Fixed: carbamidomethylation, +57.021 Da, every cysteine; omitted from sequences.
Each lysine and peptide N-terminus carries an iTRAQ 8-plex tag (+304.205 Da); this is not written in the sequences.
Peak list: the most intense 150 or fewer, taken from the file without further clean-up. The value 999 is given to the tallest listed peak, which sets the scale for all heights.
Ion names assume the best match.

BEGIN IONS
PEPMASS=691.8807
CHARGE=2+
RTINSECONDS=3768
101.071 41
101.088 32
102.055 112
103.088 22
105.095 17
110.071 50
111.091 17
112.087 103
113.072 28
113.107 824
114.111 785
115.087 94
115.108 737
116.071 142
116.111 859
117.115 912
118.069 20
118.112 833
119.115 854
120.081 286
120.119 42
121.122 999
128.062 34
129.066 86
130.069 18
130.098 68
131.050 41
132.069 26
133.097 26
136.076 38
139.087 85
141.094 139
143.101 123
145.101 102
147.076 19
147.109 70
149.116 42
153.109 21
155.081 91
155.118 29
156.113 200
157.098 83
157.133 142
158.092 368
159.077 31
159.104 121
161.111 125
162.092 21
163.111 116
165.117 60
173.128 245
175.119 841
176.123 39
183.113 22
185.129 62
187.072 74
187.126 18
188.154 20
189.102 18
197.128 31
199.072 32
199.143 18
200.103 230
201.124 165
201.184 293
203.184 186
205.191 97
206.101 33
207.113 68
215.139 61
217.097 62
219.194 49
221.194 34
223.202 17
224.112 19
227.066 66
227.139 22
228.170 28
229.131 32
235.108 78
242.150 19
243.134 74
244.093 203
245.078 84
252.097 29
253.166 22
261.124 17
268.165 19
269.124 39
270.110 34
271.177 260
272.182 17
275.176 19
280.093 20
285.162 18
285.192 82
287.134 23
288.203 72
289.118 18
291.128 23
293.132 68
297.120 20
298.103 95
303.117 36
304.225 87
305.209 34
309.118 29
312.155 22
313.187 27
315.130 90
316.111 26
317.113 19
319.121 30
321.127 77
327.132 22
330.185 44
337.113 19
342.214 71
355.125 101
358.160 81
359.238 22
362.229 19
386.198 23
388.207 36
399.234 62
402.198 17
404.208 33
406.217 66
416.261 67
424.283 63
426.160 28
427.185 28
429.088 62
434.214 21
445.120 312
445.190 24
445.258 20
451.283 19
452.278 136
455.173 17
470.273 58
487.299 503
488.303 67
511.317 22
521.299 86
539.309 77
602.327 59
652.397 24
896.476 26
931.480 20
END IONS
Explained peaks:
y1: 175.119
y2: 288.203
y3: 359.238
y4: 416.261
y5: 487.299
y6: 602.327
y9: 931.480
b1: 452.278
b2: 539.309
b3: 652.397
b5: 896.476
y1-NH3: 158.092
y2-NH3: 271.177
y3-NH3: 342.214
y4-NH3: 399.234
y5-NH3: 470.273
b2-H2O: 521.299
a1: 424.283
a2: 511.317
internal AGA: 200.103
internal GAL: 242.150
internal DAG: 244.093
internal EDA-H2O: 298.103
internal AGAL: 313.187
internal DAGA: 315.130
internal EDA: 316.111
internal LED: 358.160
internal SLED: 445.190
imm(E): 102.055
imm(R-NH3): 112.087
cleaved tag: 305.209
reporter ion: 113.107
reporter ion: 114.111
reporter ion: 115.108
reporter ion: 116.111
reporter ion: 117.115
reporter ion: 118.112
reporter ion: 119.115
reporter ion: 120.119
reporter ion: 121.122
y1 M+1: 176.123
y2-NH3 M+1: 272.182
y5 M+1: 488.303
Match: FSLEDAGALR
Match probability: 99%
Mods: only the fixed ones
Chemical formula: C54[13C]7H99N16[15N]O19
Mass error: -2.9 ppm
Share of listed intensity explained: 63%
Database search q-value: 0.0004
Stretches of unproven order: none

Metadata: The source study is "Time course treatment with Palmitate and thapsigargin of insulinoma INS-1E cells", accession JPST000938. This one is from Rattus rattus. The sample: material: INS-1E insulinoma cells; strain: INS-1E. The proteins underwent trypsin digestion. Instrument: LTQ Orbitrap Velos (fragmentation by HCD).